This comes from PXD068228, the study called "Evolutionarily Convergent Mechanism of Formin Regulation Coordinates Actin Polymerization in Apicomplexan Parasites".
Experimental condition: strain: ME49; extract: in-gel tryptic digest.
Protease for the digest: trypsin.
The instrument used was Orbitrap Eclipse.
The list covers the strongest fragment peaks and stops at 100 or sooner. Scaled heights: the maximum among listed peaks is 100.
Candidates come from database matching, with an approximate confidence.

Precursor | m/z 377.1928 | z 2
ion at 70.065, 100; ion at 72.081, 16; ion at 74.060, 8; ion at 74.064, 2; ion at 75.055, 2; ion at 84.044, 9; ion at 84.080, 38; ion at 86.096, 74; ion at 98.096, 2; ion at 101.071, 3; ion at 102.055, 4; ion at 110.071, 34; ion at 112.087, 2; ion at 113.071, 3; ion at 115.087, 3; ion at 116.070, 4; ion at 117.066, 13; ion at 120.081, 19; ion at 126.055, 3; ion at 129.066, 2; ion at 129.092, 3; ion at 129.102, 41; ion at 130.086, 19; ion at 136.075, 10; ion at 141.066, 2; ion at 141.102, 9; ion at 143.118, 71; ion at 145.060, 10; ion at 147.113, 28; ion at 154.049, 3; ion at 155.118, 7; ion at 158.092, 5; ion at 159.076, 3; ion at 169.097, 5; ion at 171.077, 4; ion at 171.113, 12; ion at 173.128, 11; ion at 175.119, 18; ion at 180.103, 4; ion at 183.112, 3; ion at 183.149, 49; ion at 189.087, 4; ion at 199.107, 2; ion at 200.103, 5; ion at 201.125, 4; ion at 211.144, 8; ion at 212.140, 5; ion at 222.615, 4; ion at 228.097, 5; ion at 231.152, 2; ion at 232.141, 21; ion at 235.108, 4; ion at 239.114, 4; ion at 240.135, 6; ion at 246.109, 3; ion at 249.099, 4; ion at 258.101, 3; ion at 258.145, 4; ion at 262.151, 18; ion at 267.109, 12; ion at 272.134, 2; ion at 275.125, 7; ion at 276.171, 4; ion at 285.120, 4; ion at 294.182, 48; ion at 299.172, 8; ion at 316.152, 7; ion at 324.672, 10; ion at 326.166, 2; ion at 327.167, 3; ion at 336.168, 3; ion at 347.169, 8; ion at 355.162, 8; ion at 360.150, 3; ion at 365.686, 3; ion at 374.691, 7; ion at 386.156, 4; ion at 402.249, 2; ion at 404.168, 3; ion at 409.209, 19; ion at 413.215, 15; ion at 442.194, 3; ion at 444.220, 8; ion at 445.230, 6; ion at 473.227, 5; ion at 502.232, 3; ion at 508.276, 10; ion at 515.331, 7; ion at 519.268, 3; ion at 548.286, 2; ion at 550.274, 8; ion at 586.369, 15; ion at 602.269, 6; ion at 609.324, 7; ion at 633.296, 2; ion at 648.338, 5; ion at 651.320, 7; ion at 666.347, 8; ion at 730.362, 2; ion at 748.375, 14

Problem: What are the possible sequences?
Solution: SGTVDFK
Match confidence: 0.99
Also possible: none

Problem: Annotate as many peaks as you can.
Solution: y1 = 147.113 | y2 = 294.182 | y3 = 409.209 | y4 = 508.276 | y5 = 609.324 | y6 = 666.347 | b2 = 145.060 | b3 = 246.109 | y1-H2O = 129.102 | y1-NH3 = 130.086 | y2-H2O = 276.171 | y6-H2O = 648.338 | y6-H2O^2+ = 324.672 | b3-H2O = 228.097 | b4-H2O = 327.167 | b5-H2O = 442.194 | a2 = 117.066 | internal-GTV = 258.145 | internal-TVD = 316.152 | immonium V = 72.081 | immonium T = 74.060 | immonium K-NH3 = 84.080 | immonium F = 120.081
Probably mixed in: APALVQR [z=2] - b2 = 169.097 | y1 = 175.119 | b3 = 240.135 | y3 = 402.249 | y4 = 515.331 | y5 = 586.369